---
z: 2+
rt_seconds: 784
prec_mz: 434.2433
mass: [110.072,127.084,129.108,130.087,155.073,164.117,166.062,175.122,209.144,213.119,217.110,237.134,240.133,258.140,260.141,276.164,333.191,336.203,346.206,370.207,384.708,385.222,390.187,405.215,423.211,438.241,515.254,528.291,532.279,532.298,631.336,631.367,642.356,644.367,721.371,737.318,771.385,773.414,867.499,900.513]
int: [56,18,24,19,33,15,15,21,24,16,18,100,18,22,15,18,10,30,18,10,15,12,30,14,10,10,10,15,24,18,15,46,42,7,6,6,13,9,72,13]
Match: VHVWAQK
Confidence: high
Modified residues: none
Molecular formula: C41H62N12O9
Precursor error: -4.9 ppm
Matched intensity: 40%
Backbone bonds with an ion: 5 of 6
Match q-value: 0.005
Protein match: Tenascin-N (Tnn, Q80Z71)
Protein positions: 685-691
Species: Mus musculus
Order not fixed by the main ion series: A5-Q6
Peak annotations:
m/z 110.07: H immonium
m/z 130.09: y1-NH3
m/z 237.13: b2
m/z 258.14: y2-NH3
m/z 336.20: b3
m/z 346.21: y3
m/z 384.71: y6^2
m/z 423.21: int(HVW)
m/z 515.25: y4-NH3
m/z 532.28: y4
m/z 631.37: y5
m/z 721.37: b6

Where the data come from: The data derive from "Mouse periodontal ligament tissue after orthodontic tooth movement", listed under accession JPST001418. Species sampled: Mus musculus. The sample: strain: C57BL/6J; material: periodontal ligament, distal side (tension); treatment: none (contralateral control molar); time: 14 days. The protease used was trypsin. Tandem mass spectra were obtained on TripleTOF 5600.